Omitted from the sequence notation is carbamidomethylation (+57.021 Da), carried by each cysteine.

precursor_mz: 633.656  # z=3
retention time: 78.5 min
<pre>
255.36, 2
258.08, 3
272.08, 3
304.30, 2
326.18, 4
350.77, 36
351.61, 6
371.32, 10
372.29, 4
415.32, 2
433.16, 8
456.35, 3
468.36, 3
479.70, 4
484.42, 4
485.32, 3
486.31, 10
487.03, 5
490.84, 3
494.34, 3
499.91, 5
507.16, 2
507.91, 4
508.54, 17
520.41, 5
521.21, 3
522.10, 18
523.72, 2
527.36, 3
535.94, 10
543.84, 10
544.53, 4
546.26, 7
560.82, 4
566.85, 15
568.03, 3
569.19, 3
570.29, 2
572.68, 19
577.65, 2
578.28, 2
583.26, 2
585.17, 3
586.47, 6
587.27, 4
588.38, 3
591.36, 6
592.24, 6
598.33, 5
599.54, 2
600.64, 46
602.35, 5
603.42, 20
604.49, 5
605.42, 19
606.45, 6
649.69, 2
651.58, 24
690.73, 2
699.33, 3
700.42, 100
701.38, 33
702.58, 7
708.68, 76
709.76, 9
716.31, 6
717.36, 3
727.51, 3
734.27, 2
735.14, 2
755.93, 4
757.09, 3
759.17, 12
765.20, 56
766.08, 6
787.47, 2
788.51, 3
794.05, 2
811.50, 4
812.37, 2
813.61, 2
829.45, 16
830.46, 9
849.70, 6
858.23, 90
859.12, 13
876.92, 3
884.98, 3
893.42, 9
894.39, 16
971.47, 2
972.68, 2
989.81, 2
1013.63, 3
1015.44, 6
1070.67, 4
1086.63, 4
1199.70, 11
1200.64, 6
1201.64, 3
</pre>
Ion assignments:
y2 304.30
y6++ 350.77
b3 371.32
b4 484.42
b8++ 486.31
b9++ or y9-H2O++ 535.94
y14+++ 572.68
b5 598.33
b10++ 600.64
y5 603.42
y5 13C 604.49
y11++ 651.58
y6 700.42
y6 13C 701.38
y12++ 708.68
y13++ 765.20
y7 829.45
y7 13C 830.46
y14++ 858.23
y15++ 893.42
b8 971.47
b9 1070.67
b10 1199.70
b10 13C 1200.64
Peptide call: IAWLNGRCVEPGIERE - firm
Formula: C82H131N25O25S | Calculated mass: 1897.9469 Da | Matched intensity: 62% | Cleavages seen: 10 of 15 | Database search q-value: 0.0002 | Neutral mass: 1897.946 Da

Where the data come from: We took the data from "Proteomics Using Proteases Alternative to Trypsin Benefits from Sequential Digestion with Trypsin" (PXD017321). The specimen is from Schizosaccharomyces pombe OY26. Recorded for this sample: strain: oy26; material: whole cell lysate; extract: in-gel digest with GluC. Proteolysis: Glu-C. Fragment spectra were generated by CID and measured on LTQ Orbitrap Elite. Fragments were measured at unit resolution, so match them within 0.5 m/z.